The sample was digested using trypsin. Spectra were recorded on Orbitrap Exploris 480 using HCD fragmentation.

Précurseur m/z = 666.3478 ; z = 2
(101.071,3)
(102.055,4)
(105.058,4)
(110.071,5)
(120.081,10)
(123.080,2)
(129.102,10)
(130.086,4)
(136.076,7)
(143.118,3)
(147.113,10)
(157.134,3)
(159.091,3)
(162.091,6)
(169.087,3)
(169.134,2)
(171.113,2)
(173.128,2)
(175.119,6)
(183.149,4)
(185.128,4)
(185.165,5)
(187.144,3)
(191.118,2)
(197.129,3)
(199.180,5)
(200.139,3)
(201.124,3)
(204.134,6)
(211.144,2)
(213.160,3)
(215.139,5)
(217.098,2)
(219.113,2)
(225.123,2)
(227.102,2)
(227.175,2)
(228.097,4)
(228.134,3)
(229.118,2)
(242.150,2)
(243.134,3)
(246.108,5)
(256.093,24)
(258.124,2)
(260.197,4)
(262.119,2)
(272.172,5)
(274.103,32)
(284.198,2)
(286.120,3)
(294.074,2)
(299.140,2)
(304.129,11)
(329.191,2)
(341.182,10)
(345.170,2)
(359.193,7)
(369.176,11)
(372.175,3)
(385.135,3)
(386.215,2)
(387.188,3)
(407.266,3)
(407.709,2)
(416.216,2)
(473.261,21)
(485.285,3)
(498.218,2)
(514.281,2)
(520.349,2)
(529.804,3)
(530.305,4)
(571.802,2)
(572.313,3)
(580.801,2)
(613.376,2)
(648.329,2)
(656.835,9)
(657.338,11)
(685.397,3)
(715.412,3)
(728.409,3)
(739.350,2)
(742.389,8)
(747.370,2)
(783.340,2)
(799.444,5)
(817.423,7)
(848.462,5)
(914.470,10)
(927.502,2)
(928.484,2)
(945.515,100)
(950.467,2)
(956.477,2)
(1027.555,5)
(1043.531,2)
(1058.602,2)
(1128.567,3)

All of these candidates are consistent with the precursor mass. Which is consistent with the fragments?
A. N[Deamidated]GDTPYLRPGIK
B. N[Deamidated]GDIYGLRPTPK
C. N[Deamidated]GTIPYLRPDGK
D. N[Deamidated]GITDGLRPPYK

C fits best. b and y ion matches: 2 for A, 1 for B, 13 for C and 4 for D.

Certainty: 98%
Ion assignments: 147.11 y1; 204.13 y2; 416.22 y4; 572.31 y5; 685.40 y6; 848.46 y7; 945.52 y8; 473.26 y8^2+; 1058.60 y9; 529.80 y9^2+; 274.10 b3; 387.19 b4; 1128.57 b10; 129.10 y1-H2O; 130.09 y1-NH3; 927.50 y8-H2O; 928.48 y8-NH3; 256.09 b3-H2O; 369.18 b4-H2O; 246.11 a3; 359.19 a4; 183.15 int(IP-CO); 187.14 int(TI-CO); 197.13 int(TI-H2O); 211.14 int(IP); 215.14 int(TI); 530.31 int(PYLR); 742.39 int(PYLRPD); 136.08 immonium Y